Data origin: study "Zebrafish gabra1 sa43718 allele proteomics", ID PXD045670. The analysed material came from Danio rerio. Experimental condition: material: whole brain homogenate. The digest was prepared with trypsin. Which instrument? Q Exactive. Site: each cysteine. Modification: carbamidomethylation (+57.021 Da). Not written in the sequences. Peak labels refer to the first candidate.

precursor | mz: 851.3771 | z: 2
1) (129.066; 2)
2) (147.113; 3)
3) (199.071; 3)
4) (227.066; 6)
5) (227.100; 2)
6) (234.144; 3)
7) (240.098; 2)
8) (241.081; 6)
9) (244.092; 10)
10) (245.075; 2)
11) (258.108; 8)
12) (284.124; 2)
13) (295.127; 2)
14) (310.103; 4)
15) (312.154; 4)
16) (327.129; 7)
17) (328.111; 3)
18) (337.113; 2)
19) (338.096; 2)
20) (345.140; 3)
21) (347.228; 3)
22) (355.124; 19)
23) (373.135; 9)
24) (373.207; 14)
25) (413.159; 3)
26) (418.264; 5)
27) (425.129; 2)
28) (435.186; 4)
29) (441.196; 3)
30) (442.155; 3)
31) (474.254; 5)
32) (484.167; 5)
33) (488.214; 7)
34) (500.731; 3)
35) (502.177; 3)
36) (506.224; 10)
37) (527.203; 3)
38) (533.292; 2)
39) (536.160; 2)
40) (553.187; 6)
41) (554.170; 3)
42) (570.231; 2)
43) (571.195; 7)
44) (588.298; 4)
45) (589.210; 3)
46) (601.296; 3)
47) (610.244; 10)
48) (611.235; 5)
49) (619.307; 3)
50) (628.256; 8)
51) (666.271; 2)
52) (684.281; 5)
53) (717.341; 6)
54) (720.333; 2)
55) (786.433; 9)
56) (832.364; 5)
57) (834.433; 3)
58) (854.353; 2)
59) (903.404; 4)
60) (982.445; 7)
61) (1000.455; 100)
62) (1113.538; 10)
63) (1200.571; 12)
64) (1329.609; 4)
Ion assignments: 147.113 is y1 +K; 373.207 is y3 +PE; 474.254 is y4 +T; 588.298 is y5 +N; 717.341 is y6 +E; 832.364 is y7 +D; 903.404 is y8 +A; 1000.455 is y9 +P; 500.731 is y9^2; 1113.538 is y10 +L; 1200.571 is y11 +S; 1329.609 is y12 +E; 245.075 is b2 +ED; 373.135 is b3 +Q; 502.177 is b4 +E; 589.210 is b5 +S; 982.445 is y9-18; 720.333 is y13-18^2; 227.066 is b2-18; 355.124 is b3-18; 484.167 is b4-18; 571.195 is b5-18; 684.281 is b6-18; 345.140 is a3; 227.100 is int PE; 240.098 is int QE-18; 244.092 is int DQ; 258.108 is int QE; 284.124 is int PAD; 628.256 is int PADENT
Best hit: EDQESLPADENTPEK
How sure: almost certain
Mods: none
Formula: C69H108N18O32
Precursor mass error: +1.1 ppm
Matched intensity: 67%
Protein: Recoverin (rcvrn2, Q6PC38)
Residues: 136-150
Measured neutral mass: 1700.740 Da